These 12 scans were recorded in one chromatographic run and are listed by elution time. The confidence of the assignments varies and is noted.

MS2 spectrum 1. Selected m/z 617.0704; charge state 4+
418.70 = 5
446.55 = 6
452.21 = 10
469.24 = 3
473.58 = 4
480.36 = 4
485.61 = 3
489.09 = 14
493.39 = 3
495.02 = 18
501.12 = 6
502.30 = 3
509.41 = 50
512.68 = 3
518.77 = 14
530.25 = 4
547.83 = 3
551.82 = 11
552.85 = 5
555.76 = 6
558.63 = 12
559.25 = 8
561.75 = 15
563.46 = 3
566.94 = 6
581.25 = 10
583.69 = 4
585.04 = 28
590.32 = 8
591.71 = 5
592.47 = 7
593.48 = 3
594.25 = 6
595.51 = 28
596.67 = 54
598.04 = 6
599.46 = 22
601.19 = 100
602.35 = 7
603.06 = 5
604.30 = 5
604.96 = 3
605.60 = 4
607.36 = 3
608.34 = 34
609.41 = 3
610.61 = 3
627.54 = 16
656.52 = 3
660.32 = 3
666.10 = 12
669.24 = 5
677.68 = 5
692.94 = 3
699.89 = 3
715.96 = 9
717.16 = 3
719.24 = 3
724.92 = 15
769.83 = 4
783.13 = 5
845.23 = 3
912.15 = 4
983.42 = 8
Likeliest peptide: [TMT6plex]-EATK[TMT6plex]EVHTQAENAEFM[Oxidation]R
Conf.: leaning, 70%
Peak labels:
y3-NH3 452.21
y3 469.24
b9³⁺ 495.02
b5²⁺ 509.41
b10³⁺ 518.77
b6²⁺ 559.25
b11³⁺ 561.75
y4-NH3 581.25
b7²⁺ 627.54
y12²⁺ 724.92
y8 983.42

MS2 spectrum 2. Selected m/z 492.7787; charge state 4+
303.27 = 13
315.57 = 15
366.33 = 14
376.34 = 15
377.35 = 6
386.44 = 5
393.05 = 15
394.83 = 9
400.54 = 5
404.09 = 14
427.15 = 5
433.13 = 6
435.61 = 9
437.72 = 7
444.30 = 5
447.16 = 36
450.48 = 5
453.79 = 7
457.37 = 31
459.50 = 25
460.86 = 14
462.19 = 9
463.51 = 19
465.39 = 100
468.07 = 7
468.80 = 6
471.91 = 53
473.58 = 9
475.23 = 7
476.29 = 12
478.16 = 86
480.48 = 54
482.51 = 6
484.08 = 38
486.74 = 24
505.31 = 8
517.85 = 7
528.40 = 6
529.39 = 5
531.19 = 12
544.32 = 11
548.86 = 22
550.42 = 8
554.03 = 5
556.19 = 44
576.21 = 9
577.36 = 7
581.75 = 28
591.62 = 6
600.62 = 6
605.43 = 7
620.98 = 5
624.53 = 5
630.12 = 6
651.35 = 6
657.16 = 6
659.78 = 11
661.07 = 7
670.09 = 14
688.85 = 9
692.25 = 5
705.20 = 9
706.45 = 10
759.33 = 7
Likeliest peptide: [TMT6plex]-NK[TMT6plex]EHEIEVIDQR
Conf.: doubtful, 30%
Peak labels:
y2 303.27
b7³⁺ 447.16
y4 531.19
b5²⁺ 548.86
b10³⁺ 556.19
b6²⁺ 605.43
b7²⁺ 670.09
y6 759.33

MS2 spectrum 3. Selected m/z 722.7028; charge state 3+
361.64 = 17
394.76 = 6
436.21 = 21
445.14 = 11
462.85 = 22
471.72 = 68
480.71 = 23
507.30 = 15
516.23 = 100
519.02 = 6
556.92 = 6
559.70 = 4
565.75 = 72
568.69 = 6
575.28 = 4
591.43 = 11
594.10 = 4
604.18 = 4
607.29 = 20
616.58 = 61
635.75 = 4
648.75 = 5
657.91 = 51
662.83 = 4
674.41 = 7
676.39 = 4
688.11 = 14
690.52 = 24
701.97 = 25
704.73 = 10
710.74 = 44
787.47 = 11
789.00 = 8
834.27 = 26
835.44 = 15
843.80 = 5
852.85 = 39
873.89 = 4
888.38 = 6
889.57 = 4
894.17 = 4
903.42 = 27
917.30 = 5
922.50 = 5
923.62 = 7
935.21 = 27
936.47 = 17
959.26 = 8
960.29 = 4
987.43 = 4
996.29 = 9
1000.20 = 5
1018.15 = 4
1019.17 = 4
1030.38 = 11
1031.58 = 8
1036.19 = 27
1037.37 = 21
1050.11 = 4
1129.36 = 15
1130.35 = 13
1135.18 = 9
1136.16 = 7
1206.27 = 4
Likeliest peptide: [TMT6plex]-GSSGVGLTAAVTTDQETGER via the M+1 peak
Conf.: fairly confident, 90%
Elemental formula: C85[13C]4H150N25[15N]O36
Peak labels:
b10²⁺ 516.23
b11²⁺ 565.75
y7 834.27
y7 M+1 835.44
y17²⁺ 852.85
b8 888.38
b8 M+1 889.57
b17²⁺ 903.42
y8-H2O 917.30
y8 935.21
b9 959.26
b9 M+1 960.29
b19²⁺ 996.29
b10 1030.38
y9 1036.19
y9 M+1 1037.37
b11 1129.36
b11 M+1 1130.35
y10 1135.18
y10 M+1 1136.16
y11 1206.27

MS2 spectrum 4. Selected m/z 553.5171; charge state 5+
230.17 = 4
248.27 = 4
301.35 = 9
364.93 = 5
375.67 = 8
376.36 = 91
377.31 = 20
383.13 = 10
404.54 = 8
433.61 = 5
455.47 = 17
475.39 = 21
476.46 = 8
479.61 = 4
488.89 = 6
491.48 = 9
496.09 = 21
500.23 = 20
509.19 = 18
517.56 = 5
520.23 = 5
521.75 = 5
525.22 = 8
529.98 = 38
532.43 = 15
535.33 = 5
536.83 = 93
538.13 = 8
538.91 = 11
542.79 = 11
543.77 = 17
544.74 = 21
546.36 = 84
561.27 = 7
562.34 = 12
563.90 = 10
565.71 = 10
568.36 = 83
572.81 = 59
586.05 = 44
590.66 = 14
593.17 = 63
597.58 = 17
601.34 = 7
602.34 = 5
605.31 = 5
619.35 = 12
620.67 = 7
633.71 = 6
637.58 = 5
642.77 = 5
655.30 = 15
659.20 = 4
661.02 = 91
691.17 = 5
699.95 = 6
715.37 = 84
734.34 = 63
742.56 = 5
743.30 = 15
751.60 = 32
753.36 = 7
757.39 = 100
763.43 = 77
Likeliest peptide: unknown

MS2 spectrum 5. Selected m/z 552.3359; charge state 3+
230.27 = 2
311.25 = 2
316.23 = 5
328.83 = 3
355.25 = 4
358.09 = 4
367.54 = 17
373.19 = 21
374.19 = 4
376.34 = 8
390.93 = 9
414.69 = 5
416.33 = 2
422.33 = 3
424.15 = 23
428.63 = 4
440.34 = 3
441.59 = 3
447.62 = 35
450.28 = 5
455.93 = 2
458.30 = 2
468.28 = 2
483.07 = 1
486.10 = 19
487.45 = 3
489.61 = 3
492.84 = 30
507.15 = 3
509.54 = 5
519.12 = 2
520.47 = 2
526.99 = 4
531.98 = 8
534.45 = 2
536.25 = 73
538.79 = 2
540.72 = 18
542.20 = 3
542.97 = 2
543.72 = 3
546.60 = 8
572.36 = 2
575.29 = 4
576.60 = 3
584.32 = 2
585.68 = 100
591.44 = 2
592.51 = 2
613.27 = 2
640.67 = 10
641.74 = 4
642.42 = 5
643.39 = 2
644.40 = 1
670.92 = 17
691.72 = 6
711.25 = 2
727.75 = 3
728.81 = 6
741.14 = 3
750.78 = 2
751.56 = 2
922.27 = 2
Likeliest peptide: no confident match

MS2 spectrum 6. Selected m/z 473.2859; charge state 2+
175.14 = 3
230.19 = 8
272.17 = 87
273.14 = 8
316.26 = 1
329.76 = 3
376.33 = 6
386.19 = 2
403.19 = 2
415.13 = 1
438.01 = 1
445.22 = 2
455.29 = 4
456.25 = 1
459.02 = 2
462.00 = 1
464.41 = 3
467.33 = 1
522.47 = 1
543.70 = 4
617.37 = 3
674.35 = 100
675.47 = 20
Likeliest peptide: not identified

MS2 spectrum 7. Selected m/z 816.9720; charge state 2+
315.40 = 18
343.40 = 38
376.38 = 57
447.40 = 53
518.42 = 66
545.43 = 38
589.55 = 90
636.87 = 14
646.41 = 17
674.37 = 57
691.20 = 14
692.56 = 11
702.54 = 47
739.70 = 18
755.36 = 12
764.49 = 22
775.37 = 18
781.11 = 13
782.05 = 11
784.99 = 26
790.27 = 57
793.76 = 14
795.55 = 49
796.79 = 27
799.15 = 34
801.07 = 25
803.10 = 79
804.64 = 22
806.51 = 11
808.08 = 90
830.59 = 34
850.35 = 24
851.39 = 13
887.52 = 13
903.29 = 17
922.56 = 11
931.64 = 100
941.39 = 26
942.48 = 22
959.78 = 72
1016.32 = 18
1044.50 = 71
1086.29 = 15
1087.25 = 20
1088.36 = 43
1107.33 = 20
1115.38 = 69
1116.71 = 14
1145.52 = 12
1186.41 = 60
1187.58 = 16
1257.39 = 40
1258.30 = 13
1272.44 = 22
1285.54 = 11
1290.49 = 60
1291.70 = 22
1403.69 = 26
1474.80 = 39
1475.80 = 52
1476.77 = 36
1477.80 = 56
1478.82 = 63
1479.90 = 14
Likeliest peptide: unassigned

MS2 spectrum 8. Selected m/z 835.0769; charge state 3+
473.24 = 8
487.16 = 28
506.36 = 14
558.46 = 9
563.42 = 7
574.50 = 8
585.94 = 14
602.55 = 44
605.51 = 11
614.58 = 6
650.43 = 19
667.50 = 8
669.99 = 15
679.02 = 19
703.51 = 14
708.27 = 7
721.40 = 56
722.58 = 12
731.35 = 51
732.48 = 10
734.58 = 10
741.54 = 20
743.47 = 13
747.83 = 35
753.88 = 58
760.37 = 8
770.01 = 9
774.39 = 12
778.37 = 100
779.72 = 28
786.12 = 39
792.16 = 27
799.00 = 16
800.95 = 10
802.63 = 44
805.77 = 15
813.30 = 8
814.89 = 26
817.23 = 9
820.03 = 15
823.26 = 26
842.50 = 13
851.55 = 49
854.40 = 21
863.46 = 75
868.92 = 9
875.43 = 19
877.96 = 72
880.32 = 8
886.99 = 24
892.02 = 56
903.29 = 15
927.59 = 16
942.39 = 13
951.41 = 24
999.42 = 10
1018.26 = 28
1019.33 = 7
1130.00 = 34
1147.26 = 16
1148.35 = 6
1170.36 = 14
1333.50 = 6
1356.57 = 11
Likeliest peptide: none found

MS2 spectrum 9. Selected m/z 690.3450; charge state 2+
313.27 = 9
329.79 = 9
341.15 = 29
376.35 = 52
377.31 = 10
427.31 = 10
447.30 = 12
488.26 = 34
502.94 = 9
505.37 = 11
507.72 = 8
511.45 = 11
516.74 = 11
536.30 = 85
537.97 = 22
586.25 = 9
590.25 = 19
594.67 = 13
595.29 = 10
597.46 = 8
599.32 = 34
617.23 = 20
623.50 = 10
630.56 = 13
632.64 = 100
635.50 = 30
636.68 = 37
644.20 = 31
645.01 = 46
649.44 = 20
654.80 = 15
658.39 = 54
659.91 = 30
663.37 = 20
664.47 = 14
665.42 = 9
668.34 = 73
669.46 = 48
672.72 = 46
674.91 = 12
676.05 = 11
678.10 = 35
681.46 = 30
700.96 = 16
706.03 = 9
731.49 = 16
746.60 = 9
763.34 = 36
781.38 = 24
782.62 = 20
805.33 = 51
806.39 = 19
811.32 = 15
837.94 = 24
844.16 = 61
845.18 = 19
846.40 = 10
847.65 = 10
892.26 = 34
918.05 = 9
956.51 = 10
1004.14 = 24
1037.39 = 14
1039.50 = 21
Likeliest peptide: not identified

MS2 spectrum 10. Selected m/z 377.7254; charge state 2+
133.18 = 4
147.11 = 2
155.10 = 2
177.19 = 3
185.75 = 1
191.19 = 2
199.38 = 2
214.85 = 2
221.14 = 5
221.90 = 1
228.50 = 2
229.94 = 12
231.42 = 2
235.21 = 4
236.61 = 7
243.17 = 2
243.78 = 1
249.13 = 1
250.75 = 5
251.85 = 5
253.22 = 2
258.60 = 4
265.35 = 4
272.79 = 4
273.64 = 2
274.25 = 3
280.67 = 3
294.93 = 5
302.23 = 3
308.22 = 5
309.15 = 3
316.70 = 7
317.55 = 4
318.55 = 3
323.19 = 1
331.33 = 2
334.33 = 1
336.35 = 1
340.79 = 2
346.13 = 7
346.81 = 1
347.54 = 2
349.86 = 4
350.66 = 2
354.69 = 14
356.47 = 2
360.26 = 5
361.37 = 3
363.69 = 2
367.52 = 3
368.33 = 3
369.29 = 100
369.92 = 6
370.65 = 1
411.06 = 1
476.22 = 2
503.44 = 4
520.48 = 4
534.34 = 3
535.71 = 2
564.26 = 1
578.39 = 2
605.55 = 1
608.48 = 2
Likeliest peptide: no reliable match

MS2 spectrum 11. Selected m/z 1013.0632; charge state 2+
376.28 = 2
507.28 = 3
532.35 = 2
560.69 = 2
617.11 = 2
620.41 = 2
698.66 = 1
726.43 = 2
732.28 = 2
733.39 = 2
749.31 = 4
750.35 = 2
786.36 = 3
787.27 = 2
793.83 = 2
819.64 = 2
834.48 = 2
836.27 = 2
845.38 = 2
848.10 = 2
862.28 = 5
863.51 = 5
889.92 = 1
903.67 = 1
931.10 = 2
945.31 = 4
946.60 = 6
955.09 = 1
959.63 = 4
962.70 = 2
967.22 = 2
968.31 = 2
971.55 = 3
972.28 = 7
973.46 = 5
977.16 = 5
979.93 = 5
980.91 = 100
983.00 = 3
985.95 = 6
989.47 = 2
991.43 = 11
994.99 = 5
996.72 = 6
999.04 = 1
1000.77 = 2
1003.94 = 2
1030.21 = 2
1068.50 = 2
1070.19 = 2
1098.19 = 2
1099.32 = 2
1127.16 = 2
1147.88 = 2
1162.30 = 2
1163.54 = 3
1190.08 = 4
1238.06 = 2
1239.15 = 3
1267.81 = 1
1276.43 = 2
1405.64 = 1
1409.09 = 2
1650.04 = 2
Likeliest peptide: not identified

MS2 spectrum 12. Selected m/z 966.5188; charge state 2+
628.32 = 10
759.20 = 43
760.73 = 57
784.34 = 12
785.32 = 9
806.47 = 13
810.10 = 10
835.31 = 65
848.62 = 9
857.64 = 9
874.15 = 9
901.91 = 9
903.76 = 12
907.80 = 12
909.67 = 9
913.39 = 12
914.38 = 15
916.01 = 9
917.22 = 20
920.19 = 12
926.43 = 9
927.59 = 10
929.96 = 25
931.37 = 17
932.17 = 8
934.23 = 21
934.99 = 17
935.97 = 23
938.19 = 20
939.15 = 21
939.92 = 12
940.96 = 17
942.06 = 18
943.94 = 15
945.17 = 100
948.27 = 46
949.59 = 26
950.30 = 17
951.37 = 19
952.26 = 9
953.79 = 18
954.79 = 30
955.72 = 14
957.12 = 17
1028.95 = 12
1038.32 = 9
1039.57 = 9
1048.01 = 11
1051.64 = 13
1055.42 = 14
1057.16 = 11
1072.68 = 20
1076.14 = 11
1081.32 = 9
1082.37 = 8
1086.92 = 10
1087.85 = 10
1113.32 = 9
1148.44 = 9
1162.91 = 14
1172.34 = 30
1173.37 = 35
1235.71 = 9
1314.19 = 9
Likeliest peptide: unidentified

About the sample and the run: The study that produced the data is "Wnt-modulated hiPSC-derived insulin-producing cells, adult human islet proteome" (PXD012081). Material from Homo sapiens was analysed. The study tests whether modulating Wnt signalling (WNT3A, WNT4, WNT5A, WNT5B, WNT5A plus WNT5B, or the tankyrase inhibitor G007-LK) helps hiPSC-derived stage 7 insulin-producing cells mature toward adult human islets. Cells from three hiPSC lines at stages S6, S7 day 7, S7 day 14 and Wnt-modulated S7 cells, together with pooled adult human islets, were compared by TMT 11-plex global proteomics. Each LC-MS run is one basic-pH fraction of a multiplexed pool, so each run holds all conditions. The sample: run type: fraction series; material: hiPSC-derived pancreatic endocrine cells and adult pancreatic islets (mixed in TMT pool); extract: basic pH reversed-phase peptide fraction. The protease here was trypsin. The fragmentation method was CID, and the measurements were made on Orbitrap Fusion. Fragment masses are of low resolution, good to about 0.5 m/z.